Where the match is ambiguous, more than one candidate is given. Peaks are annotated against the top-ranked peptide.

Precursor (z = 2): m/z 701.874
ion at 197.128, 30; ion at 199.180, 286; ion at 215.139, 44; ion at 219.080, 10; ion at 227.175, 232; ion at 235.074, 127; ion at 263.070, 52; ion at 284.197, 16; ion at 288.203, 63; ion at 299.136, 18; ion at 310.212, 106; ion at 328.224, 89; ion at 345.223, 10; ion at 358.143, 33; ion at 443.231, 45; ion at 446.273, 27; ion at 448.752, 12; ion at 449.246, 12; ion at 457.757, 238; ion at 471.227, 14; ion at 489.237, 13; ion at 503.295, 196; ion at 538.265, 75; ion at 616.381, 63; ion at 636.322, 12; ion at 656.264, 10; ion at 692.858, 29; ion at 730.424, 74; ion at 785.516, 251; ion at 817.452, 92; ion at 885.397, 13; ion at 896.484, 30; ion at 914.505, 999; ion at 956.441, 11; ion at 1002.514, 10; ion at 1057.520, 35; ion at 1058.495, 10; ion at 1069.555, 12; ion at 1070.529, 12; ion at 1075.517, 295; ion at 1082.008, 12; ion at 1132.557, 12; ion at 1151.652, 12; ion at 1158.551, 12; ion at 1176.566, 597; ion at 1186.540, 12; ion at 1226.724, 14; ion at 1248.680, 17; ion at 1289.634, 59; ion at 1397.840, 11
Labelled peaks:
- y2, 288.203
- y3, 345.223
- y4, 446.273
- y5, 503.295
- y6, 616.381
- y10, 1075.517
- y10^2, 538.265
- y11, 1176.566
- b2, 227.175
- b3, 328.224
- y9-H2O^2, 449.246
- y10-H2O, 1057.520
- y10-NH3, 1058.495
- y11-H2O, 1158.551
- y12-H2O^2, 636.322
- b3-H2O, 310.212
- a2, 199.180
- p-H2O^2, 692.858
- internal LT-H2O, 197.128
- internal LT, 215.139
Potential peptides:
#1 ILTC[Carbamidomethyl]PSN[Deamidated]LGTGLR (prob. 0.95)
Calculated monoisotopic mass: 1401.7286 Da
Explained intensity: 50%
Backbone bonds with an ion: 7 of 12
Observed mass: 1401.733 Da

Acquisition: Sample organism: Homo sapiens. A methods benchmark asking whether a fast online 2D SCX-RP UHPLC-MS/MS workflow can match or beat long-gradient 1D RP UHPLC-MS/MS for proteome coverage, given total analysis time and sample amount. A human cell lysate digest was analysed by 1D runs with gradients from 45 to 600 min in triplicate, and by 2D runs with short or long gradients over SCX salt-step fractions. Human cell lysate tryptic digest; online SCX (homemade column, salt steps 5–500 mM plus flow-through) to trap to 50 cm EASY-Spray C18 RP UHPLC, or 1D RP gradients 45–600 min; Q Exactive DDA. Acquired with HCD fragmentation.